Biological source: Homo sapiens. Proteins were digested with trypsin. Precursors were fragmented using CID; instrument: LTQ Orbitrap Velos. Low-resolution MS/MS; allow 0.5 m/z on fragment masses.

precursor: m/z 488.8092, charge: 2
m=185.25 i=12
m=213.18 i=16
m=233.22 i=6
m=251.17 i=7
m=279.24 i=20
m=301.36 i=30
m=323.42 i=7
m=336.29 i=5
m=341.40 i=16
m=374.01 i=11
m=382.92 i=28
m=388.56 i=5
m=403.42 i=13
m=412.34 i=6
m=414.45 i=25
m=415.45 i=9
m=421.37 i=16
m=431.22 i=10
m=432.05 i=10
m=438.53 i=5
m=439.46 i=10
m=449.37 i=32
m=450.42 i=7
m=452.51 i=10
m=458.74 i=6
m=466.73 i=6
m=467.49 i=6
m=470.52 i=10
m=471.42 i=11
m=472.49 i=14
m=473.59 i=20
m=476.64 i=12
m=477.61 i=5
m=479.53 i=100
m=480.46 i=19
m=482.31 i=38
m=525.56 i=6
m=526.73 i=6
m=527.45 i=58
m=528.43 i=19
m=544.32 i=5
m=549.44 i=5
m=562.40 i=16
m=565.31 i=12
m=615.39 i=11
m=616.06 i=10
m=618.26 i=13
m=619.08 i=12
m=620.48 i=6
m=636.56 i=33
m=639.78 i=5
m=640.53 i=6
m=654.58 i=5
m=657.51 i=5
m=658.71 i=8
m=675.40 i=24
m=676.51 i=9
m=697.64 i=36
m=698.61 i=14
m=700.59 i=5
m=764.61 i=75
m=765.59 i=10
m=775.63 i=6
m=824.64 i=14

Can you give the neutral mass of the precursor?
Evaluating 2 × (m/z − 1.00728) gives 975.604 Da.

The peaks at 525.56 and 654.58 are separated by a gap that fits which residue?
The residue mass of glutamate (E) is 129.04, which matches the gap of 129.02.

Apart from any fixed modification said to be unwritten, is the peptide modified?
Yes. To report: a heavy SILAC label on K9.

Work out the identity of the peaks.
* 479.53 = parent-H2O(2+)
* 764.61 = y7
* 636.56 = y6
* 382.92 = y7(2+)
* 213.18 = b2
* 341.40 = b3
* 824.64 = b8
* 185.25 = a2
* 452.51 = y4
* 439.46 = y8(2+)
* 765.59 = y7 M+1
* 525.56 = b5
* 412.34 = b4
* 654.58 = b6

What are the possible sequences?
{"VLQALEGLK[Label:13C(6)]": 0.99}

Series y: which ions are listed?
y4, y6, y7 and y8.

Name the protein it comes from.
Small ribosomal subunit protein eS19 (RPS19, P39019), residues 103 to 111.

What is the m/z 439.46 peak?
Ion y8(2+) is the peak at m/z 439.46: the last 8 residues (LQALEGLK), charge 2+.

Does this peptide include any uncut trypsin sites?
Zero missed sites.